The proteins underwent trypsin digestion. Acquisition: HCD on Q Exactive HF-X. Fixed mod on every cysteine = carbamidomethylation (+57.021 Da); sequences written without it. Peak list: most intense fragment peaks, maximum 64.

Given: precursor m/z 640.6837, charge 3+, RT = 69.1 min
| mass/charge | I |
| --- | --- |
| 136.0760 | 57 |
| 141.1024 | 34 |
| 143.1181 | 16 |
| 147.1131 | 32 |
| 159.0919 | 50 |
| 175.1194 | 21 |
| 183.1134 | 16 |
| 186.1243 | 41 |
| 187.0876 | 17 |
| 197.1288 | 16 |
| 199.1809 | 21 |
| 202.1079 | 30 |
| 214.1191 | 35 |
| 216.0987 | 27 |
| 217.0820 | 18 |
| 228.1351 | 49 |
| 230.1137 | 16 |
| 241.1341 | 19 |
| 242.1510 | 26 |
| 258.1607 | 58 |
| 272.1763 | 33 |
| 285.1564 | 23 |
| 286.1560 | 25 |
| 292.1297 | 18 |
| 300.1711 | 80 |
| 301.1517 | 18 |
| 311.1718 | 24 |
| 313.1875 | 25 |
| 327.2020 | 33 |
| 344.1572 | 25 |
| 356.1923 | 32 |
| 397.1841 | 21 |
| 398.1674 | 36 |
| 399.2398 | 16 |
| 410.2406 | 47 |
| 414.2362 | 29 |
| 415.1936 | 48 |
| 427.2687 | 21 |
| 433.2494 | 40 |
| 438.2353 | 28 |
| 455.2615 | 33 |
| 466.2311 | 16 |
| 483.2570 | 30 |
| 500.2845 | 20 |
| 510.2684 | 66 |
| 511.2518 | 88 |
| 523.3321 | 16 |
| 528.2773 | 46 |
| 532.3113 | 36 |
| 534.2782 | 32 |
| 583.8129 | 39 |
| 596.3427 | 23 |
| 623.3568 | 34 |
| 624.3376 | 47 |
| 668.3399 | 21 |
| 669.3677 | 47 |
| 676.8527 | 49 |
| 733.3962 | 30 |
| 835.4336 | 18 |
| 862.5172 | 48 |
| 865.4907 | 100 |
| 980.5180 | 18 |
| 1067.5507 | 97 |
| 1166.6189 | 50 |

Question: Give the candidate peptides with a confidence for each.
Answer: AGLNVLWVSDPVHGNTIK
Confidence: 99%

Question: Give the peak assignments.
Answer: {"y1": 147.1131, "y5": 532.3113, "y6": 669.3677, "y8": 865.4907, "y8 2+": 433.2494, "y9": 980.5180, "y10": 1067.5507, "y10 2+": 534.2782, "y11": 1166.6189, "y11 2+": 583.8129, "y12 2+": 676.8527, "y13 2+": 733.3962, "b3": 242.1510, "b4": 356.1923, "b5": 455.2615, "y12-NH3 2+": 668.3399, "b5-NH3": 438.2353, "a5": 427.2687, "int GLN": 285.1564, "int LNV": 327.2020, "int VLW": 399.2398, "immonium W": 159.0919}

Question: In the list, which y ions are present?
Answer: y1, y5, y6, y8, y9, y10, y11, y12 and y13.

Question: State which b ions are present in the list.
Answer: b3, b4 and b5.

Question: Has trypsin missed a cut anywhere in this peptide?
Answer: No.